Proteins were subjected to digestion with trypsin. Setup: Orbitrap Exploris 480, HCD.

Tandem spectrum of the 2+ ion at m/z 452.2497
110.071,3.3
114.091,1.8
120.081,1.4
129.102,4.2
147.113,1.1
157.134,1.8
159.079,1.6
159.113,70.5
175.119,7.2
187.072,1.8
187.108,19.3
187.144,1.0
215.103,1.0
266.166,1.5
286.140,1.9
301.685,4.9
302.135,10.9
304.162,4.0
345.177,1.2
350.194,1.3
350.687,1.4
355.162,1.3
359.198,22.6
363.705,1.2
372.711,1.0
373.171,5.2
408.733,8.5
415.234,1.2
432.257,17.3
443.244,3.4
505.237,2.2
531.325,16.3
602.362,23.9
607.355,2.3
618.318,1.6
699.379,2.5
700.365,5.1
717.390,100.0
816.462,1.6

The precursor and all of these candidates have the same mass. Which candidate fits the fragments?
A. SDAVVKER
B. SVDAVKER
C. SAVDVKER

Answer B: SVDAVKER. b and y ions matched: 8 for A, 14 for B and 9 for C.

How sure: 99%
Labelled peaks:
mz,ion
159.113,a2
175.119,y1
187.072,internal DA
187.108,b2
215.103,internal VD
266.166,y4++
286.140,internal VDA
301.685,y5++
302.135,b3
304.162,y2
345.177,a4
350.194,y6-H2O++
350.687,y6-NH3++
355.162,b4-H2O
359.198,y6++
373.171,b4
408.733,y7++
415.234,y3-NH3
432.257,y3
443.244,precursor-H2O++
531.325,y4
602.362,y5
699.379,y6-H2O
700.365,y6-NH3
717.390,y6
816.462,y7